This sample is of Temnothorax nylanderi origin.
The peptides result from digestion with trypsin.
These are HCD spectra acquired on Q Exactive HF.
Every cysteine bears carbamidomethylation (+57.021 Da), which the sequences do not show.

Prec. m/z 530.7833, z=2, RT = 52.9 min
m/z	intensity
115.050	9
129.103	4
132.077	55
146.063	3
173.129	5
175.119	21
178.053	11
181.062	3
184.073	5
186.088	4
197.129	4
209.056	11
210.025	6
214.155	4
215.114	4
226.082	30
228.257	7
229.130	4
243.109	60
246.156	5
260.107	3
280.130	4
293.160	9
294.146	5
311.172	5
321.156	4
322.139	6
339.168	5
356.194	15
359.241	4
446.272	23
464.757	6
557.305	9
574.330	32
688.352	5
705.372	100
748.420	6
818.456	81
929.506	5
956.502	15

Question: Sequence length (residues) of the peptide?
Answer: 9 residues in total.

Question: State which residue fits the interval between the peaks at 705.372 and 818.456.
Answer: They sit 113.084 apart, and that matches leucine or isoleucine (L/I) (residue mass 113.084).

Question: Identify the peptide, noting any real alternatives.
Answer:
* NQIMQSLAR (firm)

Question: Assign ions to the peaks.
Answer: 175.12 (y1), 215.11 (a2), 226.08 (b2-NH3), 229.13 (y2-NH3), 243.11 (b2), 246.16 (y2), 260.11 (int. MQ), 339.17 (b3-NH3), 356.19 (b3), 359.24 (y3), 446.27 (y4), 464.76 (y8-H2O²⁺), 557.31 (y5-NH3), 574.33 (y5), 705.37 (y6), 818.46 (y7)

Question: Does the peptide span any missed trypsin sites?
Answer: None present.

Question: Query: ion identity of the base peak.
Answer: The ion observed at m/z 705.372 is y6. It represents the last 6 residues (MQSLAR), charge 1+.

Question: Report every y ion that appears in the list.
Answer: y1, y2, y3, y4, y5, y6 and y7.